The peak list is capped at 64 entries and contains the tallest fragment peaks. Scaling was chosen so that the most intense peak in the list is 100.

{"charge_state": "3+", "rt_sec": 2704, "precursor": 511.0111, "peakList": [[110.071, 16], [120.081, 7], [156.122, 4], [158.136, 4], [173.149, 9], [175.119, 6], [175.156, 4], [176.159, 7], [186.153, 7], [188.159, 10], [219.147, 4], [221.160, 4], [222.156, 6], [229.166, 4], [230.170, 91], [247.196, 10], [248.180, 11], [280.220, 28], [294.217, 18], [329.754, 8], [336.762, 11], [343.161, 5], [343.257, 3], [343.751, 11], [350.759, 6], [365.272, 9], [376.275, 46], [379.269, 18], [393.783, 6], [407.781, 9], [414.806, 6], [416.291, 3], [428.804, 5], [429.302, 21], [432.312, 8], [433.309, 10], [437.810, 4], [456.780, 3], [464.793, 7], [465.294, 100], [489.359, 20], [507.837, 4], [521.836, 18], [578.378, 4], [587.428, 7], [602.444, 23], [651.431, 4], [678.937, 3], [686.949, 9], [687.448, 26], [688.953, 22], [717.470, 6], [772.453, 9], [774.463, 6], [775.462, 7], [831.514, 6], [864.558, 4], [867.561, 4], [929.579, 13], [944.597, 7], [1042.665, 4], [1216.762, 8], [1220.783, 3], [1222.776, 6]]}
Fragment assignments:
230.170 → intact tag
294.217 → b1++
343.161 → int(LND)
350.759 → b2++
376.275 → y1+
407.781 → b3++
456.780 → b4-NH3++
465.294 → b4++
489.359 → y2+
521.836 → b5++
578.378 → b6++
587.428 → b1+
602.444 → y3+
717.470 → y4+
831.514 → y5+
929.579 → b4+
944.597 → y6+
1042.665 → b5+
Matches: {"[TMT6plex]-K[TMT6plex]LNDLIK[TMT6plex]": 0.98}
Modified residues: a TMT 6/10/11-plex tag on the N-terminus, a TMT 6/10/11-plex tag on K1 and a TMT 6/10/11-plex tag on K7 | Chemical formula: C62[13C]12H130N13[15N]3O17 | Monoisotopic mass: 1530.0113 Da | Mass error: +0.1 ppm | Explained intensity: 50% | Cleavages seen: 6 of 6 | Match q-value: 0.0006 | Neutral mass: 1530.011 Da | Stretches of unproven order: none

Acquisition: The sample derives from Homo sapiens. Cross-sectional case-control study comparing the corneal stroma proteome of eyes with low versus high myopia, using lenticules removed during small incision lenticule extraction surgery. Nine eyes per group were pooled into three mixtures per group, labelled with TMT and analysed together in one multiplex split into fractions; key proteins were validated by PRM. Recorded for this sample: run type: fraction series; material: corneal stroma tissue (surgical lenticule); clinical group: myopia; tmt channels: low myopia (3 pools) and high myopia (3 pools); fraction: fraction 14. Proteins were proteolysed with trypsin. Run on Q Exactive, fragmented with HCD.